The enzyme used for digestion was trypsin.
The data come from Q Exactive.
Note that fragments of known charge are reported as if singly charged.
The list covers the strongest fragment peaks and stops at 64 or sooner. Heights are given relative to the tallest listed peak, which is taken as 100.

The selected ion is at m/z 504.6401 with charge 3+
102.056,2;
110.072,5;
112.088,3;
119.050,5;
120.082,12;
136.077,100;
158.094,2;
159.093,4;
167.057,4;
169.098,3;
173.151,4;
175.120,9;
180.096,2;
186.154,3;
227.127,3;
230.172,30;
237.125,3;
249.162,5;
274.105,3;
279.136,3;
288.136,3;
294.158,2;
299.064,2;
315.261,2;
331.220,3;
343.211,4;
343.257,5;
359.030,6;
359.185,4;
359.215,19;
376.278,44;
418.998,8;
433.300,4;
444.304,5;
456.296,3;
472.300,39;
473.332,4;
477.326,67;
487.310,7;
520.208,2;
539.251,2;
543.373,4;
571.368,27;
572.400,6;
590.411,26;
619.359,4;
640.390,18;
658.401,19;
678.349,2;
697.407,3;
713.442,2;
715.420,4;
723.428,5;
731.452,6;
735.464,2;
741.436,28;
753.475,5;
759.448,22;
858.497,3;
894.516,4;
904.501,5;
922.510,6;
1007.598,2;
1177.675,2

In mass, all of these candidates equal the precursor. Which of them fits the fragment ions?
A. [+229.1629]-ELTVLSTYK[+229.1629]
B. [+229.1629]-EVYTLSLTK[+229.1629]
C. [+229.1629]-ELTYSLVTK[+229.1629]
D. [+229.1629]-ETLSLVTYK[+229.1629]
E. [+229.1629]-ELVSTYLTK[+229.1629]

Answer: E
Ion matches (b and y): 4 for A, 5 for B, 4 for C, 3 for D and 10 for E.

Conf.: 99%
Fragment ions: imm(E) at 102.056; imm(Y) at 136.077; whole tag at 230.172; a1 at 331.220; b1 at 359.215; y1 at 376.278; a2 at 444.304; b2 at 472.300; y2 at 477.326; a3 at 543.373; b3 at 571.368; y3-H2O at 572.400; y3 at 590.411; b4-H2O at 640.390; b4 at 658.401; a5 at 731.452; y4-H2O at 735.464; b5-H2O at 741.436; y4 at 753.475; b5 at 759.448; a6 at 894.516; b6-H2O at 904.501; b6 at 922.510